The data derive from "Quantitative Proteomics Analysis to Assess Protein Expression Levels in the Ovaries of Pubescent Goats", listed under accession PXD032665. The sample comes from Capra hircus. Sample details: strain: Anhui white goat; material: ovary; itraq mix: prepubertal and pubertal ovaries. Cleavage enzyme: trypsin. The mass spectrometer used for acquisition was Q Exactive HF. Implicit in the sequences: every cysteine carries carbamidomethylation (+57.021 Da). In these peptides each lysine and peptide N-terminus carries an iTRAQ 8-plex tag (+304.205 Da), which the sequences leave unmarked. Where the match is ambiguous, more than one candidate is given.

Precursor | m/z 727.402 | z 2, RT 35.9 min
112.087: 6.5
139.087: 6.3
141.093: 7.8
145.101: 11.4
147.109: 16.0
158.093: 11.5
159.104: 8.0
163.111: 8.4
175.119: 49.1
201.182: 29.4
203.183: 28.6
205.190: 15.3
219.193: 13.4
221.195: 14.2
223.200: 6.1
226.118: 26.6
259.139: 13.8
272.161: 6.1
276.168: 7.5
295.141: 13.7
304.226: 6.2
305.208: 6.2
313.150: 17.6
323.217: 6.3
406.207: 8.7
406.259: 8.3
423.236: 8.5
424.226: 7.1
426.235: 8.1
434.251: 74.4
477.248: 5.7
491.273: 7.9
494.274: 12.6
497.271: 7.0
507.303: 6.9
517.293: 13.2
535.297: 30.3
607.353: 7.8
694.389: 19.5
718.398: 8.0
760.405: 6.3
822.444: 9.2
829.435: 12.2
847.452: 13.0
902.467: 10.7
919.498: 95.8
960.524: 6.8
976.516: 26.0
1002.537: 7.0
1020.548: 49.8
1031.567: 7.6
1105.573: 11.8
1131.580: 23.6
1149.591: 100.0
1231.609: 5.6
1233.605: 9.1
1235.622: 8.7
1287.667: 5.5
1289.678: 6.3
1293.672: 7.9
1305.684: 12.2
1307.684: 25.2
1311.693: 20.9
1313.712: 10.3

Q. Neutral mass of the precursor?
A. Computed: 1452.789 Da. Method: (m/z − 1.00728) × 2.

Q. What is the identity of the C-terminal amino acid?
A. R, arginine.

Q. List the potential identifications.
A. ETPQSLAFTR
Confidence: firm, 99%

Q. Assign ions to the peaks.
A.
y1: 175.119
y2: 276.168
y3: 423.236
y4: 494.274
y5: 607.353
y6: 694.389
y7: 822.444
y8: 919.498
y9: 1020.548
b1: 434.251
b2: 535.297
b4: 760.405
b5: 847.452
b6: 960.524
b7: 1031.567
y1-17: 158.093
y2-17: 259.139
y3-17: 406.207
y4-17: 477.248
y8-17: 902.467
y9-18: 1002.537
b2-18: 517.293
b5-18: 829.435
a1: 406.259
a2: 507.303
precursor-18(2+): 718.398
int. PQ: 226.118
int. SLA: 272.161
int. PQS-18: 295.141
int. PQS: 313.150
int. PQSL: 426.235
int. PQSLA: 497.271
imm(R-17): 112.087

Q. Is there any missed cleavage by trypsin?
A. None were missed.

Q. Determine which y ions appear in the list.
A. y1, y2, y3, y4, y5, y6, y7, y8 and y9.